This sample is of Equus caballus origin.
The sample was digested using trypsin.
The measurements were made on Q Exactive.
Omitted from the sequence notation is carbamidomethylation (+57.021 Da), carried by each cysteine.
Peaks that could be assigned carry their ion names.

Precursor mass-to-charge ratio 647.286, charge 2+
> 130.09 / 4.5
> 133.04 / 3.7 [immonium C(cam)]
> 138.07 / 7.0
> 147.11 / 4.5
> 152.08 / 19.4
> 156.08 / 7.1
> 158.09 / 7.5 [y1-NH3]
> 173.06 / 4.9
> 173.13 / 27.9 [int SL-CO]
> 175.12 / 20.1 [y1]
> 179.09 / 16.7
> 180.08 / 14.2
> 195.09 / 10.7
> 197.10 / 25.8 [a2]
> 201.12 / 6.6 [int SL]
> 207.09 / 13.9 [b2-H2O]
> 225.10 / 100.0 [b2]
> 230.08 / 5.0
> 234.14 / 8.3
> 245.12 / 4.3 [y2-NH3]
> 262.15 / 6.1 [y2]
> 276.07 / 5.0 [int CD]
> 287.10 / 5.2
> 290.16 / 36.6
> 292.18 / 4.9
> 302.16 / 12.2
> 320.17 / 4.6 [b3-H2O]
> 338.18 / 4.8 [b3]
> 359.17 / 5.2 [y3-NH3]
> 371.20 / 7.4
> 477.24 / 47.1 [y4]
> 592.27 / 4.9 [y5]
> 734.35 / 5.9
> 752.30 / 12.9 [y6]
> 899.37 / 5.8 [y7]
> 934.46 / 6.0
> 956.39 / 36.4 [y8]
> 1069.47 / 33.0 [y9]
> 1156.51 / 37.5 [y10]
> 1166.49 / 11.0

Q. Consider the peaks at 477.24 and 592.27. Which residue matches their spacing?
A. Here the gap is 115.03, a match for aspartate (D) with its residue mass of 115.03.

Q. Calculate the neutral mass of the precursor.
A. Multiplying (m/z − 1.00728) by 2 gives a neutral mass of 1292.557 Da.

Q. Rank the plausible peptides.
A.
1) HSLGFCDTNSR | almost certain
Likely interfering peptide: DGGGASLAEYHSK, 2+, precursor 646.30. Ions: y1 = 147.11; b2 = 173.06; b3 = 230.08; y2 = 234.14; b4 = 287.10; y3 = 371.20; y6 = 734.35; y8 = 934.46